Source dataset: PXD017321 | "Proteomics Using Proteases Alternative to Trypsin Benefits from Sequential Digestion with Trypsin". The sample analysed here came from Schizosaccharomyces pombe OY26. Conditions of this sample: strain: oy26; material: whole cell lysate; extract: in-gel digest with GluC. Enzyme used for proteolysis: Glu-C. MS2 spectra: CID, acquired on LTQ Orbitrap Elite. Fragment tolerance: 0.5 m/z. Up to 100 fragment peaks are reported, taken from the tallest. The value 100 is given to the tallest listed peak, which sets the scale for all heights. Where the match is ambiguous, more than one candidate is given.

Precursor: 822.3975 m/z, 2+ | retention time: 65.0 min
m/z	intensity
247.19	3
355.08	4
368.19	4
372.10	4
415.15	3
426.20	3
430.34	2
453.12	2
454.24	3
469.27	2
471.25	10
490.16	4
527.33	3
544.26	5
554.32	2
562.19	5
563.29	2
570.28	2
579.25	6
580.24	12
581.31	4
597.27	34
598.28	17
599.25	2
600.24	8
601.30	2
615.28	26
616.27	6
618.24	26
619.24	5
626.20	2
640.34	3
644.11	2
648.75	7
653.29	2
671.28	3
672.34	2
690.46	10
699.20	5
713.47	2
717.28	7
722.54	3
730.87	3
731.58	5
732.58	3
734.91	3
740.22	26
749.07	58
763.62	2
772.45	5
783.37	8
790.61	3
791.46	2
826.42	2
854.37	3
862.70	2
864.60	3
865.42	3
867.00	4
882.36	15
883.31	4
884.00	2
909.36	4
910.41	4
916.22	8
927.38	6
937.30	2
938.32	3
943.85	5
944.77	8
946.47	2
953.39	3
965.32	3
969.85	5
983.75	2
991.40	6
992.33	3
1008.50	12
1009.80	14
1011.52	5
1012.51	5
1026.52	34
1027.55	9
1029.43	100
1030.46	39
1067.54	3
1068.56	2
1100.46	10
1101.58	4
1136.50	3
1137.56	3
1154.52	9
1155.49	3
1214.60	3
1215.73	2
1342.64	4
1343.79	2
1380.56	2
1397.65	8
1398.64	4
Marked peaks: y2 = 247.19; y4 = 490.16; y5 = 618.24; y6 = 717.28; y9 = 1029.43; y10 = 1100.46; y11 = 1214.60; y12 = 1342.64; b4 = 430.34; b5 = 544.26; b6 = 615.28; b8 = 826.42; b9 = 927.38; b10 = 1026.52; b11 = 1154.52; b13 = 1397.65; y5-H2O = 600.24; y9-H2O = 1011.52; y9-NH3 = 1012.51; b6-H2O = 597.27; b9-H2O = 909.36; b10-H2O = 1008.50; b11-H2O = 1136.50; b11-NH3 = 1137.56; b13-NH3 = 1380.56; b6 isotope = 616.27; y5 isotope = 619.24; b10 isotope = 1027.55; y9 isotope = 1030.46; y10 isotope = 1101.58; b11 isotope = 1155.49; y11 isotope = 1215.73; y12 isotope = 1343.79; b13 isotope = 1398.64
Best candidate: TVTQNAPNTVQDQVE (confidence 99%)
Theoretical neutral mass: 1642.7798 Da | Precursor error: +0.4 ppm | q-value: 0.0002 | Source protein: Single-stranded TG1-3 DNA-binding protein (tcg1, Q9HEQ9) | Position in protein: 7-21 | Protein's organism: Schizosaccharomyces pombe | Observed mass: 1642.780 Da